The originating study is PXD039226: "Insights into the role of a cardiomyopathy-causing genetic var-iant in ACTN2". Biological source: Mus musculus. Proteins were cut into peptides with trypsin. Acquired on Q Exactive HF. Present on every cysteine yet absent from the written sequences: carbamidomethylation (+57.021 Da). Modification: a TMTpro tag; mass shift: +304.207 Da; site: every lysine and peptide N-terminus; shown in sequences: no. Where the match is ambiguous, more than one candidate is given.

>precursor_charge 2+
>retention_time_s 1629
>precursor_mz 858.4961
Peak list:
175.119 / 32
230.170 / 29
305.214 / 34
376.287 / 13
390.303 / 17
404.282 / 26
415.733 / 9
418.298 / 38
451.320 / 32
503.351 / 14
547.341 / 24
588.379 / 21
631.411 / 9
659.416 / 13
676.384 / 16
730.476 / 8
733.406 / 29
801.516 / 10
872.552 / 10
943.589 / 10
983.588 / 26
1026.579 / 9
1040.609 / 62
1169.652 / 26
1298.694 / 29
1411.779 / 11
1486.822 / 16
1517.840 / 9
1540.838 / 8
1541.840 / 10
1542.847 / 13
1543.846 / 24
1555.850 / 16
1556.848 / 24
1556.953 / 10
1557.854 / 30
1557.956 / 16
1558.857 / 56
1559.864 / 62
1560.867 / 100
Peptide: LEEGPPVTTVLTR (prob. 0.99)
Molecular formula: C70[13C]7H131N17[15N]2O24 | Precursor mass error: -0.8 ppm | Bonds covered: 6 of 12 | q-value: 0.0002 | Source protein: Pyruvate dehydrogenase E1 component subunit alpha, somatic form, mitochondrial (Pdha1, P35486) | Observed mass: 1714.978 Da | Order not shown by the fragments: P5-V7, T8-T12
Peaks accounted for:
m/z 1040.609: y10
m/z 418.298: b1
m/z 305.214: intact tag
m/z 175.119: y1
m/z 1298.694: y12
m/z 733.406: b4
m/z 983.588: y9
m/z 1169.652: y11
m/z 547.341: b2
m/z 390.303: a1
m/z 676.384: b3
m/z 1026.579: b7
Apparently also in the isolation window: VVAGVAAALAHK, 2+, precursor 858.04. Ions: y1 451.320, b2 503.351, y2 588.379, b4 631.411, y3 659.416, b5 730.476, b6 801.516, b7 872.552, b8 943.589